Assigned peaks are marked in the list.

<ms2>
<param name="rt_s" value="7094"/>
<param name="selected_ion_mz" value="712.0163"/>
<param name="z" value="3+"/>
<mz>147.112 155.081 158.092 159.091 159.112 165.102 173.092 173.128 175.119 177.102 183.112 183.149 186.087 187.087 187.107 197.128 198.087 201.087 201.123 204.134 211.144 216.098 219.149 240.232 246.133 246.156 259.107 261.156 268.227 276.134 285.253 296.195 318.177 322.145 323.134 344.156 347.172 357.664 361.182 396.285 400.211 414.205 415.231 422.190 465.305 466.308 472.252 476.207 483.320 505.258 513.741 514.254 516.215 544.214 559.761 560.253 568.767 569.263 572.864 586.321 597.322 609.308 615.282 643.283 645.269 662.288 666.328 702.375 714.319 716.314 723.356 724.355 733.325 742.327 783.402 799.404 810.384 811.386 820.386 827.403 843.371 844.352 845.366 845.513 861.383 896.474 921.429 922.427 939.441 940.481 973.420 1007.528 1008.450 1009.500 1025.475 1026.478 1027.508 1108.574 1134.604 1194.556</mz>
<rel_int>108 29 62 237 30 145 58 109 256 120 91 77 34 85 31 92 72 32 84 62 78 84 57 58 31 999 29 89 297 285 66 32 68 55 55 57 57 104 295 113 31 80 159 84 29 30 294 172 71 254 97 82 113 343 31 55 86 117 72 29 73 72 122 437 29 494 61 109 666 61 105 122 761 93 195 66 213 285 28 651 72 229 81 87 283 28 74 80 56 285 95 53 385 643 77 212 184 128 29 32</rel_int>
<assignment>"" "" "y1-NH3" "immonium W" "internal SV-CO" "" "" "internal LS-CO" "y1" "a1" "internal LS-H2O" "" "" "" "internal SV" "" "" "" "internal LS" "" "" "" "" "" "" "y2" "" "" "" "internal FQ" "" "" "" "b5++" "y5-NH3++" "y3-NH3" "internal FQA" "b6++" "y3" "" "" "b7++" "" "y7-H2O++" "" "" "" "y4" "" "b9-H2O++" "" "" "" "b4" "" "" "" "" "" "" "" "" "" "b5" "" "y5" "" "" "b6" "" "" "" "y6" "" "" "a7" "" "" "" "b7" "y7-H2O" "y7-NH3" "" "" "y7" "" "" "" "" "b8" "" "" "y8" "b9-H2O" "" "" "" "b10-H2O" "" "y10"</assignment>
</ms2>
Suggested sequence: [Carbamidomethyl]-FSDHVALLSVFQAWDDAR, 60%; or FSDH[Carbamidomethyl]VALLSVFQAWDDAR, 10%
Positional isomers that this scan does not fully resolve.
Precursor neutral mass: 2133.027 Da

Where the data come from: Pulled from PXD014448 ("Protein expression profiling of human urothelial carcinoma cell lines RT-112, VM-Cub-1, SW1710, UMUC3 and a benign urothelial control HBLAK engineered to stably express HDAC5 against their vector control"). The sample was obtained from Homo sapiens. The sample: strain: RT-112; material: cultured cells; genotype: HDAC5 overexpression (lentiviral); health: urothelial carcinoma; medium: DMEM GlutaMAX with 10% fetal calf serum. Proteins were subjected to digestion with trypsin. Fragment spectra were generated by HCD and measured on Q Exactive.